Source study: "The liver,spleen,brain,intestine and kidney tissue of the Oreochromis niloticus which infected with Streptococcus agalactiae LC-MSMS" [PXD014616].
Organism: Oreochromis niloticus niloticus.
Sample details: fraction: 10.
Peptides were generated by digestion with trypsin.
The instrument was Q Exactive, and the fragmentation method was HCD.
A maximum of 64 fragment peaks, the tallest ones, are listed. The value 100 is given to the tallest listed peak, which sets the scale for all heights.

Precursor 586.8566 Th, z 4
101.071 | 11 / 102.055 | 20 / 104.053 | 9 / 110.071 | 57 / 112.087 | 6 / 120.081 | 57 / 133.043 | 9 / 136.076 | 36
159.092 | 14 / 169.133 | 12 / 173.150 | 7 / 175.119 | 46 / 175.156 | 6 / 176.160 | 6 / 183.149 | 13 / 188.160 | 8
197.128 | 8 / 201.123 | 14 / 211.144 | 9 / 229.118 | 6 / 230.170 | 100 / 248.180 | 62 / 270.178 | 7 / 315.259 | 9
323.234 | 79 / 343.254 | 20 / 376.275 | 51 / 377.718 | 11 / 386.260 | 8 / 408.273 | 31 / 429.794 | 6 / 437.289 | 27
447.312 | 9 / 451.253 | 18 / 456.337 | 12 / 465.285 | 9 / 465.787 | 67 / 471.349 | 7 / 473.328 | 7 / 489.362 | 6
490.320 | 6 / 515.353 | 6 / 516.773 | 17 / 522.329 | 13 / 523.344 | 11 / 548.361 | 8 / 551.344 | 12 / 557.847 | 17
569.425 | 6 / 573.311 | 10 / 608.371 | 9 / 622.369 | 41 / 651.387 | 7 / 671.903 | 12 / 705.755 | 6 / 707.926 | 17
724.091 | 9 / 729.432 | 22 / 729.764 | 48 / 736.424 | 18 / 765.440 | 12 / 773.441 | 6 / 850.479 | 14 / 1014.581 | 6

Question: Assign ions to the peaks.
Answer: imm E = 102.06, imm R-NH3 = 112.09, y1 = 175.12, cleaved tag = 230.17, a1 = 315.26, y3++ = 323.23, b1 = 343.25, b3++ = 408.27, y5++ = 437.29, b4++ = 465.79, y2-NH3 = 515.35, b5++ = 522.33, y7++ = 551.34, b6++ = 557.85, b7++ = 622.37, y9++ = 651.39, b8++ = 671.90, y10++ = 707.93, b9++ = 736.42, y11++ = 765.44, b11++ = 850.48

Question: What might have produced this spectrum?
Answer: [TMT6plex]-LK[TMT6plex]DDIAEVELDLK[TMT6plex]R [very high, 99%]